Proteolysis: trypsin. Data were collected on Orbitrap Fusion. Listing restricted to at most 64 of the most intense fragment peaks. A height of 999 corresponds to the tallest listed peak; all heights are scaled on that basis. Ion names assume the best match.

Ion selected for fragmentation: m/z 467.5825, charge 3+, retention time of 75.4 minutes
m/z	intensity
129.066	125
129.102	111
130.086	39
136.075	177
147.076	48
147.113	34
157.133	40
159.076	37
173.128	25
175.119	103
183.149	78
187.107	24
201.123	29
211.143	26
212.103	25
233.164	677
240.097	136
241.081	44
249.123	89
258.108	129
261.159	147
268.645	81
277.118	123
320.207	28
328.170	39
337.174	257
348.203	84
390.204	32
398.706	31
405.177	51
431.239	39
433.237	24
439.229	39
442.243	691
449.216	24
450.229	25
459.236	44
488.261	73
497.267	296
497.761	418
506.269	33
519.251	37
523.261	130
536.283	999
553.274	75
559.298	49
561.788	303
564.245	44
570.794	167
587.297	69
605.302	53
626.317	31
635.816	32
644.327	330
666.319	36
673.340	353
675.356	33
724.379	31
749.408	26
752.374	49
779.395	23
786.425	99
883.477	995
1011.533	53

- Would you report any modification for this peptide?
  No modifications to list.

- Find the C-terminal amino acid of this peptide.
  Arginine [R].

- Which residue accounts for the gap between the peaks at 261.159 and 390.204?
  Spacing 129.045 -> glutamate (E), residue mass 129.043.

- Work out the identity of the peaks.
  536.28: y4 | 883.48: y7 | 442.24: y7++ | 233.16: a2 | 497.76: y8-NH3++ | 673.34: y5 | 644.33: y10++ | 561.79: y9-H2O++ | 497.27: y8-H2O++ | 337.17: y5++ | 136.08: imm Y | 570.79: y9++ | 261.16: b2 | 240.10: internal EQ-H2O | 258.11: internal EQ | 277.12: internal FE | 175.12: y1 | 786.43: y6 | 249.12: internal FE-CO | 348.20: internal PLH | 268.65: y4++ | 183.15: internal PL-CO | 605.30: b10-NH3++ | 1011.53: y8 | 405.18: internal FEQ | 328.17: y5-H2O++ | 439.23: y3 | 519.25: y4-NH3 | 506.27: y8++ | 635.82: y10-NH3++ | 390.20: b3 | 211.14: internal PL

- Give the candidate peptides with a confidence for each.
  LFEQPLHPYTR
Estimated probability: 0.99

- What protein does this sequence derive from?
  ABC transporter, ATP-binding protein (CLOSTASPAR_00788, C0CUY7, [Clostridium] asparagiforme), residues 242 to 252.

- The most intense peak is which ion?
  m/z 536.283 is identified as y4, representing the last 4 residues (PYTR), charge 1+.